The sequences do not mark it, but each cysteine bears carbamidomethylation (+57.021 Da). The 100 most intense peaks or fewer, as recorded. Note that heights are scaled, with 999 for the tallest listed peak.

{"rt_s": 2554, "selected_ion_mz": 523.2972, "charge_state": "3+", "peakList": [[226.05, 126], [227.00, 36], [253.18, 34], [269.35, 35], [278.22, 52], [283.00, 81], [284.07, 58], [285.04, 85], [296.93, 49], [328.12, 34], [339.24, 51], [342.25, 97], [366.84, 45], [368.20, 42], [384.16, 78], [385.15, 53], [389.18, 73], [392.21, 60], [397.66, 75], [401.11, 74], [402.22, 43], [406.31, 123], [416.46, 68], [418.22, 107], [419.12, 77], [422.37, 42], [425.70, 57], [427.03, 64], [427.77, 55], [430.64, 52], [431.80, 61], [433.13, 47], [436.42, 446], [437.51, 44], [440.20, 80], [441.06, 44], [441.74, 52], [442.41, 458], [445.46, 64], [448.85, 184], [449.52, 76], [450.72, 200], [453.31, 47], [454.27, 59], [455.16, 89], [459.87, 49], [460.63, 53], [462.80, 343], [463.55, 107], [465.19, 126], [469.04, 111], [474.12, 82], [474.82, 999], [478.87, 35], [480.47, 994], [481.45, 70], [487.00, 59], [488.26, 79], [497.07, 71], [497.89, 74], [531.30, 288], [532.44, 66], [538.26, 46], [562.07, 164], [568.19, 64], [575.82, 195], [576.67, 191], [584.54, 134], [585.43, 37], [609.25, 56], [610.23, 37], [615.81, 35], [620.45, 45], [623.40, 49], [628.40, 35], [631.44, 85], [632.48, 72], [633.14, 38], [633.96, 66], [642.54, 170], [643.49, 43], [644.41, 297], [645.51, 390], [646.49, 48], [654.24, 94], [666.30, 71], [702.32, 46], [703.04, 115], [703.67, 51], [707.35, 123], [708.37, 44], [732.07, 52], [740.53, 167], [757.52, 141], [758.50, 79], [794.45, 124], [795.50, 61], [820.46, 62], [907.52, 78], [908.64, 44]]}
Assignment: AGRNRAGQLILRNE (prob. 0.99)
Modifications: none
Elemental formula: C64H114N26O20
Precursor mass error: -0.3 ppm
Backbone bonds with an ion: 7 of 13
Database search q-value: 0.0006
Source protein: ATP-dependent 6-phosphofructokinase (pfk1, O42938)
Observed mass: 1566.870 Da
Ion assignments:
b3 285.04
b7++ 342.25
b8++ 406.31
y3 418.22
b12+++ 436.42
b9++ 462.80
y4 531.30
y4 13C 532.44
b11++ 575.82
y11++ 642.54
y5 644.41
b12++ 654.24
y6 757.52
y6 13C 758.50

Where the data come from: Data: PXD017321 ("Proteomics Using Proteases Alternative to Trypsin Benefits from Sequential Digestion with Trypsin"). Organism: Schizosaccharomyces pombe OY26. The sample: strain: oy26; material: whole cell lysate; extract: in-gel digest with GluC. The sample was digested using Glu-C. Mass spectrometer: LTQ Orbitrap Elite. Fragmentation method: CID. Fragments were measured at unit resolution, so match them within 0.5 m/z.